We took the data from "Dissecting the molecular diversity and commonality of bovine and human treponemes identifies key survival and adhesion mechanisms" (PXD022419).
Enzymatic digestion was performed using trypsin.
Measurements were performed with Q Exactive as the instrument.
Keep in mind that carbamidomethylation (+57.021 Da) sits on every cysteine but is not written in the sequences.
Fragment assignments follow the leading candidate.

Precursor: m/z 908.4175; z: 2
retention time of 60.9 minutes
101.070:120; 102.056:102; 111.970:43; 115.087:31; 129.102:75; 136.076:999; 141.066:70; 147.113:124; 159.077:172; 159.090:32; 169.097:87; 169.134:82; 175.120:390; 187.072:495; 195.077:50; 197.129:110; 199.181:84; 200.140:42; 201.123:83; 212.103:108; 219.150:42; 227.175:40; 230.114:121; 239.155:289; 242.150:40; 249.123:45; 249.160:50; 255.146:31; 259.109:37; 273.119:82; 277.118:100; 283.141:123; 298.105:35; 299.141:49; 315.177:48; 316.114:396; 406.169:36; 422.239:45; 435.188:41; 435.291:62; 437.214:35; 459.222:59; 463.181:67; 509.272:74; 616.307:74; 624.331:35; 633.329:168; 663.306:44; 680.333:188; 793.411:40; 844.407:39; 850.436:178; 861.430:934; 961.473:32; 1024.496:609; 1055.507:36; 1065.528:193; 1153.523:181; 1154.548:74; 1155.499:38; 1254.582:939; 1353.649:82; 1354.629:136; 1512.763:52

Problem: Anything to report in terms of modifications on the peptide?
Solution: No, none.

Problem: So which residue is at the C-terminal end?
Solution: R (arginine).

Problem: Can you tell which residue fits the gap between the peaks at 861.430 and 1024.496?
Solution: gap=163.066; residue=tyrosine (Y); residue mass=163.063

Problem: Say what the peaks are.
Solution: 175.120 y1 +R, 437.214 y3 +FD, 633.329 y5 +PV, 861.430 y7 +PM, 1024.496 y8 +Y, 1153.523 y9 +E, 1254.582 y10 +T, 1353.649 y11 +V, 187.072 b2 +GE, 316.114 b3 +E, 463.181 b4 +F, 663.306 b6 +VT, 273.119 y2-NH3, 616.307 y5-NH3, 844.407 y7-NH3, 298.105 b3-H2O, 159.077 a2, 435.188 a4, 169.134 internal PV-CO, 197.129 internal PV, 201.123 internal VT, 249.123 internal EF-CO, 259.109 internal EF-H2O, 277.118 internal EF, 459.222 internal PVFD, 102.056 imm(E), 136.076 imm(Y)

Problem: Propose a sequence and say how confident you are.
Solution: GEEFVTEYPMPVFDR (near certain, 99%)